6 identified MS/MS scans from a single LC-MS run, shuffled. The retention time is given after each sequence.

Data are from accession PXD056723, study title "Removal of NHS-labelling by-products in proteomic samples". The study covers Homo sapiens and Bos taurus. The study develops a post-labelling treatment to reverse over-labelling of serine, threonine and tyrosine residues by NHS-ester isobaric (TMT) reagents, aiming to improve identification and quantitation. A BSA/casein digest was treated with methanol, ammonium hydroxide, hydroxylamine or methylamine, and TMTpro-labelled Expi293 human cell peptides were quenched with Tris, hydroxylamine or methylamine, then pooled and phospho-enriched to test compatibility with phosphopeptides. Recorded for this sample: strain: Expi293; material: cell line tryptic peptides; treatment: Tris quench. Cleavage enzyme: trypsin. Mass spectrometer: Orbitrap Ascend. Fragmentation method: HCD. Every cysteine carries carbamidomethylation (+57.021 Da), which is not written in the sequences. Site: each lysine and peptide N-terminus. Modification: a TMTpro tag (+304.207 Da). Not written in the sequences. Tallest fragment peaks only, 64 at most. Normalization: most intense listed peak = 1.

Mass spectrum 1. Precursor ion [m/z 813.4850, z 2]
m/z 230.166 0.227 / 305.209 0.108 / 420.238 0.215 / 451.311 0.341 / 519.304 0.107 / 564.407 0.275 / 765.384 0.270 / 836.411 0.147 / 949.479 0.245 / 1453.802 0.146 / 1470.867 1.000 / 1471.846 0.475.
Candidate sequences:
1) DVMDALILK	99%
Identified fragments:
m/z 230.166 0.227 unassigned / 305.209 0.108 unassigned / 420.238 0.215 b1 / 451.311 0.341 unassigned / 519.304 0.107 b2 / 564.407 0.275 y2 / 765.384 0.270 b4 / 836.411 0.147 b5 / 949.479 0.245 unassigned / 1453.802 0.146 unassigned / 1470.867 1.000 unassigned / 1471.846 0.475 unassigned.
RT (min): 78.1

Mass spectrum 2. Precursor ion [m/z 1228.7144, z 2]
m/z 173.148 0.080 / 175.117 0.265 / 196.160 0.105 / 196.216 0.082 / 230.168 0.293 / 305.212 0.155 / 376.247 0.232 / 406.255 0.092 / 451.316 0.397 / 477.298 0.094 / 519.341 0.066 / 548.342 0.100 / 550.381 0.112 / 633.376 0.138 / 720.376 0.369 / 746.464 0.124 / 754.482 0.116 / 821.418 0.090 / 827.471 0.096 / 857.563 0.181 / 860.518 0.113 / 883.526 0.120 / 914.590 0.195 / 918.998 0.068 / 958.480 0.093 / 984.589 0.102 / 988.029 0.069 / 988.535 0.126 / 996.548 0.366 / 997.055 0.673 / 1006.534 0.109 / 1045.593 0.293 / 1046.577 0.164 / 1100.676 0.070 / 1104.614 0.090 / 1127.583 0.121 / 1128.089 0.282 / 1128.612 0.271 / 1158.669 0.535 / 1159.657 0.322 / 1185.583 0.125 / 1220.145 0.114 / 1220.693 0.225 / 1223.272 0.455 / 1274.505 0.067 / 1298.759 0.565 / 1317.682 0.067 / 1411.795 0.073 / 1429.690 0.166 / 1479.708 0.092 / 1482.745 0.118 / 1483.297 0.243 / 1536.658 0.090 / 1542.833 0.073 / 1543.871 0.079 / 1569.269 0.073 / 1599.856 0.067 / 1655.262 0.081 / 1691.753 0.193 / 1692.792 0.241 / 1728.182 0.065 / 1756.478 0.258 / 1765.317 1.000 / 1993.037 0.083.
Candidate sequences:
1) TLNINGQIPTGEGPPLVK	99%
Identified fragments:
m/z 173.148 0.080 unassigned / 175.117 0.265 unassigned / 196.160 0.105 unassigned / 196.216 0.082 unassigned / 230.168 0.293 unassigned / 305.212 0.155 intact tag / 376.247 0.232 unassigned / 406.255 0.092 b1 / 451.316 0.397 y1 / 477.298 0.094 unassigned / 519.341 0.066 b2 / 548.342 0.100 unassigned / 550.381 0.112 y2 / 633.376 0.138 b3 / 720.376 0.369 unassigned / 746.464 0.124 b4 / 754.482 0.116 unassigned / 821.418 0.090 unassigned / 827.471 0.096 unassigned / 857.563 0.181 y5 / 860.518 0.113 b5 / 883.526 0.120 unassigned / 914.590 0.195 y6 / 918.998 0.068 unassigned / 958.480 0.093 unassigned / 984.589 0.102 unassigned / 988.029 0.069 unassigned / 988.535 0.126 unassigned / 996.548 0.366 unassigned / 997.055 0.673 unassigned / 1006.534 0.109 unassigned / 1045.593 0.293 b7 / 1046.577 0.164 unassigned / 1100.676 0.070 unassigned / 1104.614 0.090 unassigned / 1127.583 0.121 unassigned / 1128.089 0.282 unassigned / 1128.612 0.271 unassigned / 1158.669 0.535 b8 / 1159.657 0.322 unassigned / 1185.583 0.125 unassigned / 1220.145 0.114 unassigned / 1220.693 0.225 unassigned / 1223.272 0.455 unassigned / 1274.505 0.067 unassigned / 1298.759 0.565 y10 / 1317.682 0.067 unassigned / 1411.795 0.073 unassigned / 1429.690 0.166 unassigned / 1479.708 0.092 unassigned / 1482.745 0.118 unassigned / 1483.297 0.243 unassigned / 1536.658 0.090 unassigned / 1542.833 0.073 b12 / 1543.871 0.079 unassigned / 1569.269 0.073 unassigned / 1599.856 0.067 b13 / 1655.262 0.081 unassigned / 1691.753 0.193 unassigned / 1692.792 0.241 unassigned / 1728.182 0.065 unassigned / 1756.478 0.258 unassigned / 1765.317 1.000 unassigned / 1993.037 0.083 unassigned.
Probably co-isolated: ATAGDTHLGGEDFDNRLVNHFVEEFKR (3+), giving y1 175.12, b2 477.30, b5 720.38, y3 754.48, y4 883.53, b7 958.48
RT (min): 66.4

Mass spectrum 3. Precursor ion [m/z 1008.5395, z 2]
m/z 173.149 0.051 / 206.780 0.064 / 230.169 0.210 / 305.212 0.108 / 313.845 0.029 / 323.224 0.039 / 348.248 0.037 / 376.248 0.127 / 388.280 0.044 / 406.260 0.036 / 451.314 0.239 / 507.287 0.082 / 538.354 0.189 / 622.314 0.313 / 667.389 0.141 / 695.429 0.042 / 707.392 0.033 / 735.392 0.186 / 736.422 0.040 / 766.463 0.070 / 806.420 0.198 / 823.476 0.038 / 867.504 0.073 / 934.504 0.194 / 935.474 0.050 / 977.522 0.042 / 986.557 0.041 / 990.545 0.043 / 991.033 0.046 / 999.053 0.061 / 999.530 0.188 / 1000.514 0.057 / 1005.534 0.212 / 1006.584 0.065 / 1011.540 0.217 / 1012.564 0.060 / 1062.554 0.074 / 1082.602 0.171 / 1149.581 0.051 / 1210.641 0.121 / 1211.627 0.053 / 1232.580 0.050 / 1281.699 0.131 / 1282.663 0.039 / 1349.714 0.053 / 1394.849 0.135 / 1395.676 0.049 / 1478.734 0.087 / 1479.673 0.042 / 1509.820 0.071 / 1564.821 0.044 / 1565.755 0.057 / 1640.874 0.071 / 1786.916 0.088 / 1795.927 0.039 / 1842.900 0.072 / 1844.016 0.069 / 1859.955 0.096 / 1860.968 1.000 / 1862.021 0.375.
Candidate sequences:
1) AMDLAQAGSTVESK	99%
Identified fragments:
m/z 173.149 0.051 unassigned / 206.780 0.064 unassigned / 230.169 0.210 unassigned / 305.212 0.108 intact tag / 313.845 0.029 unassigned / 323.224 0.039 unassigned / 348.248 0.037 a1 / 376.248 0.127 b1 / 388.280 0.044 unassigned / 406.260 0.036 unassigned / 451.314 0.239 y1 / 507.287 0.082 b2 / 538.354 0.189 y2 / 622.314 0.313 b3 / 667.389 0.141 y3 / 695.429 0.042 unassigned / 707.392 0.033 unassigned / 735.392 0.186 b4 / 736.422 0.040 unassigned / 766.463 0.070 y4 / 806.420 0.198 b5 / 823.476 0.038 unassigned / 867.504 0.073 y5 / 934.504 0.194 b6 / 935.474 0.050 unassigned / 977.522 0.042 unassigned / 986.557 0.041 unassigned / 990.545 0.043 unassigned / 991.033 0.046 unassigned / 999.053 0.061 unassigned / 999.530 0.188 precursor-H2O++ / 1000.514 0.057 unassigned / 1005.534 0.212 b7 / 1006.584 0.065 unassigned / 1011.540 0.217 y7 / 1012.564 0.060 unassigned / 1062.554 0.074 b8 / 1082.602 0.171 y8 / 1149.581 0.051 b9 / 1210.641 0.121 y9 / 1211.627 0.053 unassigned / 1232.580 0.050 unassigned / 1281.699 0.131 y10 / 1282.663 0.039 unassigned / 1349.714 0.053 b11 / 1394.849 0.135 unassigned / 1395.676 0.049 unassigned / 1478.734 0.087 b12 / 1479.673 0.042 unassigned / 1509.820 0.071 y12 / 1564.821 0.044 unassigned / 1565.755 0.057 b13 / 1640.874 0.071 y13 / 1786.916 0.088 unassigned / 1795.927 0.039 unassigned / 1842.900 0.072 unassigned / 1844.016 0.069 unassigned / 1859.955 0.096 unassigned / 1860.968 1.000 unassigned / 1862.021 0.375 unassigned.
RT (min): 52.4

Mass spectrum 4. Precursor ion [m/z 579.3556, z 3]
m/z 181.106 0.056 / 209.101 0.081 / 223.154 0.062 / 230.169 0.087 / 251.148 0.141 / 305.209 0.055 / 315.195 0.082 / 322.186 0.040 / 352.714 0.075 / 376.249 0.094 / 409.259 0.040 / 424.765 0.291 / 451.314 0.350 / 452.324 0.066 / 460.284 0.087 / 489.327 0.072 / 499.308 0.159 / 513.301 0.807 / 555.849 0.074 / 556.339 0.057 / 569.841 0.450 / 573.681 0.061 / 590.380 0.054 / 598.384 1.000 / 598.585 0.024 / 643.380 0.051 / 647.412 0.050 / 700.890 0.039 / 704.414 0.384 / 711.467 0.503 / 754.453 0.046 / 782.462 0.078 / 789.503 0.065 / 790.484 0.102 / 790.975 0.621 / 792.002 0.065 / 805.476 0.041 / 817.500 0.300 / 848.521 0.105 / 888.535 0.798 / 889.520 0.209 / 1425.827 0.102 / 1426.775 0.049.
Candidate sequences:
1) ALTGGIAHLFK	99%
Identified fragments:
m/z 181.106 0.056 int. AH-CO / 209.101 0.081 int. AH / 223.154 0.062 int. HL-CO / 230.169 0.087 unassigned / 251.148 0.141 int. HL / 305.209 0.055 intact tag / 315.195 0.082 unassigned / 322.186 0.040 int. IAH / 352.714 0.075 unassigned / 376.249 0.094 b1 / 409.259 0.040 unassigned / 424.765 0.291 y4++ / 451.314 0.350 y1 / 452.324 0.066 unassigned / 460.284 0.087 y5++ / 489.327 0.072 b2 / 499.308 0.159 unassigned / 513.301 0.807 b8++ / 555.849 0.074 unassigned / 556.339 0.057 unassigned / 569.841 0.450 b9++ / 573.681 0.061 precursor-NH3+++ / 590.380 0.054 b3 / 598.384 1.000 y2 / 598.585 0.024 unassigned / 643.380 0.051 b10++ / 647.412 0.050 b4 / 700.890 0.039 unassigned / 704.414 0.384 b5 / 711.467 0.503 y3 / 754.453 0.046 unassigned / 782.462 0.078 unassigned / 789.503 0.065 a6 / 790.484 0.102 unassigned / 790.975 0.621 unassigned / 792.002 0.065 unassigned / 805.476 0.041 unassigned / 817.500 0.300 b6 / 848.521 0.105 y4 / 888.535 0.798 b7 / 889.520 0.209 unassigned / 1425.827 0.102 unassigned / 1426.775 0.049 unassigned.
RT (min): 69.1

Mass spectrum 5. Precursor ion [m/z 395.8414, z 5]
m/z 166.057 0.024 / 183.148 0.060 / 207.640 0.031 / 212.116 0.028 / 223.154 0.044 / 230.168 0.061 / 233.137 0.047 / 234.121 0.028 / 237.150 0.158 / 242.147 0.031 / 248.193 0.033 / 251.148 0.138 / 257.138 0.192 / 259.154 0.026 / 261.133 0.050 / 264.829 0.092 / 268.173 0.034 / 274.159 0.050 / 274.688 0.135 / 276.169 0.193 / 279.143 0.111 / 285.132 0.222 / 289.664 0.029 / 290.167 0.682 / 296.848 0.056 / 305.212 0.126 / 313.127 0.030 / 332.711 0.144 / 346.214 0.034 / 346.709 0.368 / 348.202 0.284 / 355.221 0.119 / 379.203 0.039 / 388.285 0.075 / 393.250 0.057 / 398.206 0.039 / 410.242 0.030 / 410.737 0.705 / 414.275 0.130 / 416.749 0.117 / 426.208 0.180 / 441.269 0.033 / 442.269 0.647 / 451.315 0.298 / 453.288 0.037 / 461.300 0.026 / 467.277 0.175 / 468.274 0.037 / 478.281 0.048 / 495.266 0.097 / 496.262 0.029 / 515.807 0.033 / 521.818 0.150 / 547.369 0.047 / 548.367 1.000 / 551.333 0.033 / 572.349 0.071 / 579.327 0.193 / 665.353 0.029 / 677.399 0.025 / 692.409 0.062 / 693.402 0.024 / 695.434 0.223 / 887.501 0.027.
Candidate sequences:
1) HHLQIPIHFPK	99%
Identified fragments:
m/z 166.057 0.024 unassigned / 183.148 0.060 unassigned / 207.640 0.031 unassigned / 212.116 0.028 unassigned / 223.154 0.044 int. HL-CO / 230.168 0.061 unassigned / 233.137 0.047 unassigned / 234.121 0.028 unassigned / 237.150 0.158 unassigned / 242.147 0.031 int. LQ / 248.193 0.033 unassigned / 251.148 0.138 int. HL / 257.138 0.192 int. HF-CO / 259.154 0.026 unassigned / 261.133 0.050 unassigned / 264.829 0.092 unassigned / 268.173 0.034 unassigned / 274.159 0.050 b4+++ / 274.688 0.135 y2++ / 276.169 0.193 unassigned / 279.143 0.111 unassigned / 285.132 0.222 int. HF / 289.664 0.029 unassigned / 290.167 0.682 b2++ / 296.848 0.056 unassigned / 305.212 0.126 intact tag / 313.127 0.030 unassigned / 332.711 0.144 unassigned / 346.214 0.034 unassigned / 346.709 0.368 b3++ / 348.202 0.284 int. PIH / 355.221 0.119 unassigned / 379.203 0.039 int. HLQ / 388.285 0.075 unassigned / 393.250 0.057 unassigned / 398.206 0.039 unassigned / 410.242 0.030 unassigned / 410.737 0.705 b4++ / 414.275 0.130 a1 / 416.749 0.117 y4++ / 426.208 0.180 unassigned / 441.269 0.033 unassigned / 442.269 0.647 b1 / 451.315 0.298 y1 / 453.288 0.037 unassigned / 461.300 0.026 unassigned / 467.277 0.175 b5++ / 468.274 0.037 unassigned / 478.281 0.048 unassigned / 495.266 0.097 int. PIHF / 496.262 0.029 unassigned / 515.807 0.033 b6++ / 521.818 0.150 y6++ / 547.369 0.047 unassigned / 548.367 1.000 y2 / 551.333 0.033 a2 / 572.349 0.071 b7++ / 579.327 0.193 b2 / 665.353 0.029 unassigned / 677.399 0.025 unassigned / 692.409 0.062 b3 / 693.402 0.024 unassigned / 695.434 0.223 y3 / 887.501 0.027 unassigned.
RT (min): 52.8

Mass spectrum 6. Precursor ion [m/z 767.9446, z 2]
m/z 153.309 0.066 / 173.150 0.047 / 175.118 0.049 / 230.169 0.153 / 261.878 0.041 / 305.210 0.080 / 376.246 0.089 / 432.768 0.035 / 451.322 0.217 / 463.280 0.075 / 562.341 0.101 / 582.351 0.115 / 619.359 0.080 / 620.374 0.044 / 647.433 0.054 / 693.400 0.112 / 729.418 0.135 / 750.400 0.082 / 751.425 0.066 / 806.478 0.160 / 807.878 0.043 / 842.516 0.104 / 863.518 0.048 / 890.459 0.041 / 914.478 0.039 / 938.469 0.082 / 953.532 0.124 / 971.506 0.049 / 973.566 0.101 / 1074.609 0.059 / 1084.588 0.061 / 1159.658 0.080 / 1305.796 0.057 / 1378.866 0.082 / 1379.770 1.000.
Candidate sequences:
1) ASVMLFMK	99%
Identified fragments:
m/z 153.309 0.066 unassigned / 173.150 0.047 unassigned / 175.118 0.049 unassigned / 230.169 0.153 unassigned / 261.878 0.041 unassigned / 305.210 0.080 unassigned / 376.246 0.089 b1 / 432.768 0.035 unassigned / 451.322 0.217 y1 / 463.280 0.075 b2 / 562.341 0.101 b3 / 582.351 0.115 y2 / 619.359 0.080 unassigned / 620.374 0.044 unassigned / 647.433 0.054 unassigned / 693.400 0.112 b4 / 729.418 0.135 y3 / 750.400 0.082 unassigned / 751.425 0.066 unassigned / 806.478 0.160 b5 / 807.878 0.043 unassigned / 842.516 0.104 y4 / 863.518 0.048 unassigned / 890.459 0.041 unassigned / 914.478 0.039 unassigned / 938.469 0.082 unassigned / 953.532 0.124 b6 / 971.506 0.049 unassigned / 973.566 0.101 y5 / 1074.609 0.059 unassigned / 1084.588 0.061 b7 / 1159.658 0.080 y7 / 1305.796 0.057 unassigned / 1378.866 0.082 unassigned / 1379.770 1.000 unassigned.
RT (min): 74.7